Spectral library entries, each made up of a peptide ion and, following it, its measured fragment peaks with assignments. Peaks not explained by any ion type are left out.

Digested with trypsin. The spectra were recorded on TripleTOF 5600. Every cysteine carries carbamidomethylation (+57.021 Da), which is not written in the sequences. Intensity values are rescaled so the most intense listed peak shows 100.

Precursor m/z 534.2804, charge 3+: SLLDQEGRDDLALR
-----
(173.126,39%) [a2]
(201.121,14%) [b2]
(229.118,5%) [internal-LD]
(271.171,6%) [y2-NH3]
(359.239,5%) [y3]
(444.185,5%) [internal-GRDD]
(455.306,3%) [y4-NH3]
(472.327,17%) [y4]
(578.297,6%) [y10-NH3(2+)]
(586.805,24%) [y10(2+)]
(587.353,10%) [y5]
(644.310,17%) [y11(2+)]
(702.388,5%) [y6]
(915.489,16%) [y8]
(1400.714,100%) [y12]
-----
Reliability: secure, 99%